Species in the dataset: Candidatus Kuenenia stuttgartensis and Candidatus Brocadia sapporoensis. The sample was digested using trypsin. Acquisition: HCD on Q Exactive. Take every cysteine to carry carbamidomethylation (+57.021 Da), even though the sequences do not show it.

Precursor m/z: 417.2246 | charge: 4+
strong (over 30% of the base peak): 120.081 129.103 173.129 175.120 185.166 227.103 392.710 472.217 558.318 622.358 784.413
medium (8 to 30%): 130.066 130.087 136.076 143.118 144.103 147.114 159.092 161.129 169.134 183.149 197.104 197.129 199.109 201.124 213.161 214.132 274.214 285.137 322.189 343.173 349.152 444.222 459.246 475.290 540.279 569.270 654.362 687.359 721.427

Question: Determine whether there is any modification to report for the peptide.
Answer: No, there is none to report.

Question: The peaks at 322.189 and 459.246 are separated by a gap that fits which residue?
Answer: The residue matching the gap of 137.057 is histidine (H), residue mass 137.059.

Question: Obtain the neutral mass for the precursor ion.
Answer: Mass (neutral) 1664.869 Da, computed as (m/z − 1.00728) × 4.

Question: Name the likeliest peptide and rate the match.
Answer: GREEPLTVPEVHFR
Estimated confidence: 0.99

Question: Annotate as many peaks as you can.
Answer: 392.71: y6++; 173.13: internal TV-CO; 784.41: y6+; 120.08: immonium F; 472.22: b4+; 558.32: y4+; 175.12: y1+; 227.10: internal EP; 687.36: y5+; 199.11: internal EP-CO; 444.22: a4+; 569.27: b5+; 285.14: b5++; 459.25: y3+; 322.19: y2+; 169.13: internal VP-CO; 201.12: internal TV; 197.13: internal VP; 343.17: b3+; 197.10: b2-NH3+; 214.13: b2+

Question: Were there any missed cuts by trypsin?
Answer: The sequence shows 1: after R2.

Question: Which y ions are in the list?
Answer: y1, y2, y3, y4, y5 and y6.

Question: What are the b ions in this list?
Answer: b2, b3, b4 and b5.

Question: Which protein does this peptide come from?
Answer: Hydrazine synthase subunit gamma (kuste2860, Q1Q0T3, Kuenenia stuttgartiensis), residues 58 to 71 (other genes whose proteins hold it: 1).